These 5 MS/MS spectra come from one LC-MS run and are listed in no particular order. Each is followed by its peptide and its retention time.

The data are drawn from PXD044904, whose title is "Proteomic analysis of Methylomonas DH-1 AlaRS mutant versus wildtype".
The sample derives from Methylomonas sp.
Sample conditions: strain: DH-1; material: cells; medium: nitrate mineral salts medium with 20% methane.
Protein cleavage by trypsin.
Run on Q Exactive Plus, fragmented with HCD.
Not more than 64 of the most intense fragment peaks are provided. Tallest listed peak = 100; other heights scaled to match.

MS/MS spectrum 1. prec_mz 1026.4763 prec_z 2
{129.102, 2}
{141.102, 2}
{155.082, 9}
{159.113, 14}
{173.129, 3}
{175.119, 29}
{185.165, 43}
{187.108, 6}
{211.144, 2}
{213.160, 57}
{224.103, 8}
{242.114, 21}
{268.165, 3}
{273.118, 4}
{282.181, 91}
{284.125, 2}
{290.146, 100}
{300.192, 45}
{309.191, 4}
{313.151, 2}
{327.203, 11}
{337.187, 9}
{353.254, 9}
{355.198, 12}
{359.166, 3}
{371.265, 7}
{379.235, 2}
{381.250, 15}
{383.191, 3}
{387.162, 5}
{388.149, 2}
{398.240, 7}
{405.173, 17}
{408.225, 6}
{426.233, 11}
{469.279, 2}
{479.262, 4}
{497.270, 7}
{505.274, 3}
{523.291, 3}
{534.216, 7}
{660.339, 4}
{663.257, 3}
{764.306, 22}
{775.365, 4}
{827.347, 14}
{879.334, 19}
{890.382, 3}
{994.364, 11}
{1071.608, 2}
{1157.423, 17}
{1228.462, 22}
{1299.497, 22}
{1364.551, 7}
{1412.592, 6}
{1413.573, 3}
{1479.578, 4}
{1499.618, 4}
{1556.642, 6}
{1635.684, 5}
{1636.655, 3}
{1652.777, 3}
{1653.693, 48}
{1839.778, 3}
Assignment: LVSVPGSLAAYDDTEEN(+0.98)DR, 0.99
Assignments:
{129.102, 2} n/a
{141.102, 2} n/a
{155.082, 9} PG internal
{159.113, 14} VS-28 internal
{173.129, 3} n/a
{175.119, 29} y1
{185.165, 43} a2
{187.108, 6} VS internal
{211.144, 2} n/a
{213.160, 57} b2
{224.103, 8} PGS-18 internal
{242.114, 21} PGS internal
{268.165, 3} n/a
{273.118, 4} y2-17
{282.181, 91} b3-18
{284.125, 2} n/a
{290.146, 100} y2
{300.192, 45} b3
{309.191, 4} n/a
{313.151, 2} n/a
{327.203, 11} n/a
{337.187, 9} n/a
{353.254, 9} n/a
{355.198, 12} PGSL internal
{359.166, 3} n/a
{371.265, 7} n/a
{379.235, 2} n/a
{381.250, 15} b4-18
{383.191, 3} n/a
{387.162, 5} y3-18
{388.149, 2} y3-17
{398.240, 7} n/a
{405.173, 17} y3
{408.225, 6} n/a
{426.233, 11} PGSLA internal
{469.279, 2} n/a
{479.262, 4} n/a
{497.270, 7} PGSLAA internal
{505.274, 3} n/a
{523.291, 3} n/a
{534.216, 7} y4
{660.339, 4} n/a
{663.257, 3} y5
{764.306, 22} y6
{775.365, 4} n/a
{827.347, 14} y15^2
{879.334, 19} y7
{890.382, 3} n/a
{994.364, 11} y8
{1071.608, 2} n/a
{1157.423, 17} y9
{1228.462, 22} y10
{1299.497, 22} y11
{1364.551, 7} n/a
{1412.592, 6} y12
{1413.573, 3} n/a
{1479.578, 4} n/a
{1499.618, 4} y13
{1556.642, 6} y14
{1635.684, 5} y15-18
{1636.655, 3} y15-17
{1652.777, 3} n/a
{1653.693, 48} y15
{1839.778, 3} y17
Retention time: 33.1 min

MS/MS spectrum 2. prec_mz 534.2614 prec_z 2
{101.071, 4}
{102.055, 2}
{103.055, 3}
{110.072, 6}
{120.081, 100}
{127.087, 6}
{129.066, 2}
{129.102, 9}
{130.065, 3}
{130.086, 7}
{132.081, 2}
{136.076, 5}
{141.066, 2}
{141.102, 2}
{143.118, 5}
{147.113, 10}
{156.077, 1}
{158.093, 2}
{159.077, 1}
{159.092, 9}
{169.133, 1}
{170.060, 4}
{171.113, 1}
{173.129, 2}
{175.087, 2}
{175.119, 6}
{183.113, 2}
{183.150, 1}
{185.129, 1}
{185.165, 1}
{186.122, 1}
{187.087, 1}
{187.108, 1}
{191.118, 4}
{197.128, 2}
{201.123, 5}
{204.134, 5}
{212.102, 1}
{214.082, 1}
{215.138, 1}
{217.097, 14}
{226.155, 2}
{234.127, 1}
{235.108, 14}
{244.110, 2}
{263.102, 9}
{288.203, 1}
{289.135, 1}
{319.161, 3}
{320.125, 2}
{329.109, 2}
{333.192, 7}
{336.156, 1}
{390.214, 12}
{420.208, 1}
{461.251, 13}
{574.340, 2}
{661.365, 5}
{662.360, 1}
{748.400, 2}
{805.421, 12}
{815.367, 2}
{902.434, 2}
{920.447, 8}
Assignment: FDGSSIAGWK, 0.99
Assignments:
{101.071, 4} AG-28 internal
{102.055, 2} n/a
{103.055, 3} n/a
{110.072, 6} n/a
{120.081, 100} imm. F
{127.087, 6} n/a
{129.066, 2} AG internal
{129.102, 9} y1-18
{130.065, 3} n/a
{130.086, 7} y1-17
{132.081, 2} n/a
{136.076, 5} n/a
{141.066, 2} n/a
{141.102, 2} n/a
{143.118, 5} n/a
{147.113, 10} y1
{156.077, 1} n/a
{158.093, 2} n/a
{159.077, 1} n/a
{159.092, 9} imm. W
{169.133, 1} n/a
{170.060, 4} n/a
{171.113, 1} n/a
{173.129, 2} SI-28 internal
{175.087, 2} n/a
{175.119, 6} n/a
{183.113, 2} SI-18 internal
{183.150, 1} n/a
{185.129, 1} IA internal
{185.165, 1} n/a
{186.122, 1} n/a
{187.087, 1} n/a
{187.108, 1} n/a
{191.118, 4} n/a
{197.128, 2} n/a
{201.123, 5} SI internal
{204.134, 5} n/a
{212.102, 1} n/a
{214.082, 1} n/a
{215.138, 1} n/a
{217.097, 14} n/a
{226.155, 2} n/a
{234.127, 1} n/a
{235.108, 14} a2
{244.110, 2} GW internal
{263.102, 9} b2
{288.203, 1} n/a
{289.135, 1} n/a
{319.161, 3} n/a
{320.125, 2} b3
{329.109, 2} n/a
{333.192, 7} y2
{336.156, 1} n/a
{390.214, 12} y3
{420.208, 1} n/a
{461.251, 13} y4
{574.340, 2} y5
{661.365, 5} y6
{662.360, 1} n/a
{748.400, 2} y7
{805.421, 12} y8
{815.367, 2} n/a
{902.434, 2} y9-18
{920.447, 8} y9
Retention time: 26.4 min

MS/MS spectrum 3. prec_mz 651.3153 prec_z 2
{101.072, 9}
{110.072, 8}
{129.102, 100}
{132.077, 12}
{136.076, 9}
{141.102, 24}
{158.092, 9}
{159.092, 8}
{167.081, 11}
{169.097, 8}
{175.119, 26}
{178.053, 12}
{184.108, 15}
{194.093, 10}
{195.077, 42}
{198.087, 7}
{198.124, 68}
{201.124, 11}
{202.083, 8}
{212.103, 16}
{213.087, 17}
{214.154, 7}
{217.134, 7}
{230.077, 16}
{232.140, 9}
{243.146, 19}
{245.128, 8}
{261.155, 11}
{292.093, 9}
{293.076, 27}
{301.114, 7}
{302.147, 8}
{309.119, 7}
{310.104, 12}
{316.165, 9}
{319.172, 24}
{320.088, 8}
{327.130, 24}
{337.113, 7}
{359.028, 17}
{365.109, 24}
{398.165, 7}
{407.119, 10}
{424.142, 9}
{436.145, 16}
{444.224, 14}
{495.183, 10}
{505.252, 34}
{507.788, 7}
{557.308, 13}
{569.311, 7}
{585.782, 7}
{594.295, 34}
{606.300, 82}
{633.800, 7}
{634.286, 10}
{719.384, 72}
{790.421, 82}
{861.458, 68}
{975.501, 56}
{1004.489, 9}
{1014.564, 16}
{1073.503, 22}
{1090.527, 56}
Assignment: NPN(+0.98)NAALTWSGR, 0.99
Assignments:
{101.072, 9} n/a
{110.072, 8} n/a
{129.102, 100} n/a
{132.077, 12} n/a
{136.076, 9} n/a
{141.102, 24} n/a
{158.092, 9} y1-17
{159.092, 8} imm. W
{167.081, 11} n/a
{169.097, 8} n/a
{175.119, 26} y1
{178.053, 12} n/a
{184.108, 15} a2
{194.093, 10} b2-18
{195.077, 42} b2-17
{198.087, 7} n/a
{198.124, 68} n/a
{201.124, 11} n/a
{202.083, 8} N(+0.98)N-28 internal
{212.103, 16} b2
{213.087, 17} PN(+0.98) internal
{214.154, 7} n/a
{217.134, 7} n/a
{230.077, 16} N(+0.98)N internal
{232.140, 9} y2
{243.146, 19} n/a
{245.128, 8} n/a
{261.155, 11} n/a
{292.093, 9} n/a
{293.076, 27} n/a
{301.114, 7} N(+0.98)NA internal
{302.147, 8} y3-17
{309.119, 7} b3-18
{310.104, 12} b3-17
{316.165, 9} n/a
{319.172, 24} y3
{320.088, 8} n/a
{327.130, 24} b3
{337.113, 7} n/a
{359.028, 17} n/a
{365.109, 24} n/a
{398.165, 7} PN(+0.98)NA internal
{407.119, 10} n/a
{424.142, 9} b4-17
{436.145, 16} n/a
{444.224, 14} n/a
{495.183, 10} b5-17
{505.252, 34} y4
{507.788, 7} n/a
{557.308, 13} n/a
{569.311, 7} n/a
{585.782, 7} y11-17^2
{594.295, 34} y11^2
{606.300, 82} y5
{633.800, 7} n/a
{634.286, 10} n/a
{719.384, 72} y6
{790.421, 82} y7
{861.458, 68} y8
{975.501, 56} y9
{1004.489, 9} n/a
{1014.564, 16} n/a
{1073.503, 22} y10-17
{1090.527, 56} y10
Retention time: 23.2 min

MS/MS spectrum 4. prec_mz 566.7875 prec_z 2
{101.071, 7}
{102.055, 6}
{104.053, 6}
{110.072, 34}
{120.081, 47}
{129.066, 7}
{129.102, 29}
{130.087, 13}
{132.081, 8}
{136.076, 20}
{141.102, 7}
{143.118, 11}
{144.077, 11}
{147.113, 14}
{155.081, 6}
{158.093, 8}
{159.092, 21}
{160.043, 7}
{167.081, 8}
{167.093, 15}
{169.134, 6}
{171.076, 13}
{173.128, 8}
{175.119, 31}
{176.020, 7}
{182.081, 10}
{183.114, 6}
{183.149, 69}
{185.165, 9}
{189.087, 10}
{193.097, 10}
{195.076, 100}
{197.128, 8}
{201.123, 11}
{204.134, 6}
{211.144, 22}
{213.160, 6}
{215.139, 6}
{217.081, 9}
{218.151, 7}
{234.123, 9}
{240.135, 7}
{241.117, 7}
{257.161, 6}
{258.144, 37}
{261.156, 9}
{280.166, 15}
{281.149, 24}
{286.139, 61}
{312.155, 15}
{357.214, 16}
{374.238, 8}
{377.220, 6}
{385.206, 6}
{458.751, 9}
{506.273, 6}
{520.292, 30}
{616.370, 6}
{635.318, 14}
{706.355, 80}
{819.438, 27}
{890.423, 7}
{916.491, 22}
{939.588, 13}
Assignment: TDPIADMLTR, 0.99
Assignments:
{101.071, 7} n/a
{102.055, 6} n/a
{104.053, 6} imm. M
{110.072, 34} n/a
{120.081, 47} n/a
{129.066, 7} n/a
{129.102, 29} n/a
{130.087, 13} n/a
{132.081, 8} n/a
{136.076, 20} n/a
{141.102, 7} n/a
{143.118, 11} n/a
{144.077, 11} n/a
{147.113, 14} n/a
{155.081, 6} n/a
{158.093, 8} y1-17
{159.092, 21} n/a
{160.043, 7} n/a
{167.081, 8} n/a
{167.093, 15} n/a
{169.134, 6} n/a
{171.076, 13} n/a
{173.128, 8} n/a
{175.119, 31} y1
{176.020, 7} n/a
{182.081, 10} n/a
{183.114, 6} n/a
{183.149, 69} n/a
{185.165, 9} n/a
{189.087, 10} a2
{193.097, 10} n/a
{195.076, 100} n/a
{197.128, 8} n/a
{201.123, 11} n/a
{204.134, 6} n/a
{211.144, 22} n/a
{213.160, 6} n/a
{215.139, 6} n/a
{217.081, 9} b2
{218.151, 7} n/a
{234.123, 9} n/a
{240.135, 7} n/a
{241.117, 7} n/a
{257.161, 6} n/a
{258.144, 37} n/a
{261.156, 9} n/a
{280.166, 15} n/a
{281.149, 24} n/a
{286.139, 61} a3
{312.155, 15} n/a
{357.214, 16} n/a
{374.238, 8} n/a
{377.220, 6} n/a
{385.206, 6} n/a
{458.751, 9} y8^2
{506.273, 6} n/a
{520.292, 30} y4
{616.370, 6} n/a
{635.318, 14} y5
{706.355, 80} y6
{819.438, 27} y7
{890.423, 7} n/a
{916.491, 22} y8
{939.588, 13} n/a
Retention time: 32.9 min

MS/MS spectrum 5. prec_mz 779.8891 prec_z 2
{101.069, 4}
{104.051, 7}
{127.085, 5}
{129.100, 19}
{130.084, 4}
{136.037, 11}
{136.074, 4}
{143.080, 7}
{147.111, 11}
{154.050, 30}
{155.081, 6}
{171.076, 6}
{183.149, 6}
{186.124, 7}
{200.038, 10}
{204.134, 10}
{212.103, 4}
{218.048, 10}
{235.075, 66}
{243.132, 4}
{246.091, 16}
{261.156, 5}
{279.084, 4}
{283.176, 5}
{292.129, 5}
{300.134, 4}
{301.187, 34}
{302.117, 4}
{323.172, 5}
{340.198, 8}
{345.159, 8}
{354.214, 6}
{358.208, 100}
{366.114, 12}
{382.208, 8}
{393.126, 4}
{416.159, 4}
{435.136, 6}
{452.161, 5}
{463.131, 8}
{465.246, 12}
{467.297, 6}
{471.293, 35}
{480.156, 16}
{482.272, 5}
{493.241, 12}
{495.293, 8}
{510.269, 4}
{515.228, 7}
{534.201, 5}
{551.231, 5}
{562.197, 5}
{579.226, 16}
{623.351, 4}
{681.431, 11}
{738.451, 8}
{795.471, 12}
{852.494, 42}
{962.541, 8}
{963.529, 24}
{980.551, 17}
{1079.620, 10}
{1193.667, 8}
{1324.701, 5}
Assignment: SM(+15.99)MNVQGGGPIIGPGK, 0.99
Assignments:
{101.069, 4} imm. Q
{104.051, 7} imm. M
{127.085, 5} n/a
{129.100, 19} n/a
{130.084, 4} y1-17
{136.037, 11} n/a
{136.074, 4} n/a
{143.080, 7} n/a
{147.111, 11} y1
{154.050, 30} n/a
{155.081, 6} GP internal
{171.076, 6} b2-64
{183.149, 6} n/a
{186.124, 7} y2-18
{200.038, 10} n/a
{204.134, 10} y2
{212.103, 4} GGP internal
{218.048, 10} n/a
{235.075, 66} b2
{243.132, 4} n/a
{246.091, 16} MN internal
{261.156, 5} n/a
{279.084, 4} M(+15.99)M internal
{283.176, 5} y3-18
{292.129, 5} n/a
{300.134, 4} n/a
{301.187, 34} y3
{302.117, 4} b3-64
{323.172, 5} n/a
{340.198, 8} y4-18
{345.159, 8} MNV internal
{354.214, 6} n/a
{358.208, 100} y4
{366.114, 12} b3
{382.208, 8} n/a
{393.126, 4} M(+15.99)MN internal
{416.159, 4} b4-64
{435.136, 6} n/a
{452.161, 5} a4
{463.131, 8} b4-17
{465.246, 12} n/a
{467.297, 6} n/a
{471.293, 35} y5
{480.156, 16} b4
{482.272, 5} n/a
{493.241, 12} n/a
{495.293, 8} n/a
{510.269, 4} n/a
{515.228, 7} b5-64
{534.201, 5} n/a
{551.231, 5} a5
{562.197, 5} b5-17
{579.226, 16} b5
{623.351, 4} n/a
{681.431, 11} y7
{738.451, 8} y8
{795.471, 12} y9
{852.494, 42} y10
{962.541, 8} n/a
{963.529, 24} y11-17
{980.551, 17} y11
{1079.620, 10} y12
{1193.667, 8} y13
{1324.701, 5} y14
Retention time: 22.6 min